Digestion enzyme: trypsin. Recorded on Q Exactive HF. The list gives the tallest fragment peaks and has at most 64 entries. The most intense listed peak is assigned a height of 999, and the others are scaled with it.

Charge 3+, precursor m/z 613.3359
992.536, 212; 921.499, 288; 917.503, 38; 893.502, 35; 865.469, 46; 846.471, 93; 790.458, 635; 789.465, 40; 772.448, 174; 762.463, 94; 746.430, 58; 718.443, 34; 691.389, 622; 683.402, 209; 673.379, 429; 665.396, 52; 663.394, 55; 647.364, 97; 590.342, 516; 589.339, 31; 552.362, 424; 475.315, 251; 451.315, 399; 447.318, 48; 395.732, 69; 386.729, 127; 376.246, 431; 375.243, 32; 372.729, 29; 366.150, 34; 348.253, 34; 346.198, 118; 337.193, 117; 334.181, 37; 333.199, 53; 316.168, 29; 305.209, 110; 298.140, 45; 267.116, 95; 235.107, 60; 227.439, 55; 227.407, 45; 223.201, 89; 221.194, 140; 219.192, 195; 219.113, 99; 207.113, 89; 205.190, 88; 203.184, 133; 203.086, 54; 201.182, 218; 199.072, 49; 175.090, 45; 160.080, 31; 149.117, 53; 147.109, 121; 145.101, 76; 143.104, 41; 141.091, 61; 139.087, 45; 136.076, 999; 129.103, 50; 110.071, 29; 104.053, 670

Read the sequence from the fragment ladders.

In neutral form, the 3+ precursor at m/z 613.3359 has a mass of 1836.986 Da.

Series: y; read from: C-terminus; start: water plus a proton (19.018):
y1 451.315: +432.297 = K(+304.21)
y2 552.362: +101.047 = T
y3 683.402: +131.040 = M
y4 846.471: +163.069 = Y
y5 917.503: +71.032 = A
Subtract the last y ion from the whole peptide (MH+): 920.49 = a gap of unknown composition

b series | from N-terminus | start H+ (1.007):
b1 376.246: +375.239 = A with the terminal +304.21
b2 475.315: +99.069 = V
b3 590.342: +115.027 = D
b4 691.389: +101.047 = T
b5 790.458: +99.069 = V
b6 921.499: +131.041 = M
b7 992.536: +71.037 = A

The matched peptide is [iTRAQ8plex]-AVDTVMAYMTK[iTRAQ8plex], calculated mass 1836.994 Da.

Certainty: firm, 99%
Peak assignments:
immonium M	104.05
immonium Y	136.08
int(MA-28)	175.09
int(MA)	203.09
int(AY-28)	207.11
int(AY)	235.11
cleaved tag	305.21
y3-18(2+)	333.20
a1	348.25
b1	376.25
a2	447.32
y1	451.32
b2	475.32
y2	552.36
b3	590.34
a4	663.39
y3-18	665.40
b4-18	673.38
y3	683.40
b4	691.39
a5	762.46
b5-18	772.45
b5	790.46
y4	846.47
a6	893.50
y5	917.50
b6	921.50
b7	992.54